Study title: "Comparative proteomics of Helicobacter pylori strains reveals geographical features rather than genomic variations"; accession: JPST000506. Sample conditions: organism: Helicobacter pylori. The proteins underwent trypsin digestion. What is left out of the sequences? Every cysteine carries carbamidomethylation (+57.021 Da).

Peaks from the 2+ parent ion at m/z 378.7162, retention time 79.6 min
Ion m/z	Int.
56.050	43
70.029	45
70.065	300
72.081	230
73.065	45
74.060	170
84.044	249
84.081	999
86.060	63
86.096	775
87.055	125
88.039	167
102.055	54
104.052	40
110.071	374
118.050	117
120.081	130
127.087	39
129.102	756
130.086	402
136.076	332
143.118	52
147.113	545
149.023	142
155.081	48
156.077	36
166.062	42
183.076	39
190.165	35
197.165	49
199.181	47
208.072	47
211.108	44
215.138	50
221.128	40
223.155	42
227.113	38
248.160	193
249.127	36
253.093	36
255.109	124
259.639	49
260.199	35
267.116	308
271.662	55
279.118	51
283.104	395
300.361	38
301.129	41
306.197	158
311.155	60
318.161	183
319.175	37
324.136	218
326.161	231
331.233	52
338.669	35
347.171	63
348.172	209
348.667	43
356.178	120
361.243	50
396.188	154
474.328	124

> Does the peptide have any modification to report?
Yes. The peptide carries the following: cyclisation to pyroglutamate on the N-terminus.

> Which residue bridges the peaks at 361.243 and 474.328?
The step is 113.085; leucine or isoleucine (L/I) has residue mass 113.084 and matches it.

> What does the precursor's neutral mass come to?
755.418 Da, found by subtracting 1.00728 from the m/z and multiplying the difference by 2.

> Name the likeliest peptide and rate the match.
(pyro)-QGNIITK
Reliability: strong
Runners-up: none found

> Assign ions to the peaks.
immonium K-NH3 84.081 | immonium L/I 86.096 | y1-H2O 129.102 | y1 147.113 | y1-NH3 130.086 | b3 283.104 | a1 84.044 | y2 248.160 | immonium T 74.060 | b4 396.188 | immonium N 87.055 | a3 255.109 | y4 474.328 | y3 361.243

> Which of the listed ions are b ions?
b3 and b4.

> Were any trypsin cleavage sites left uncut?
None present.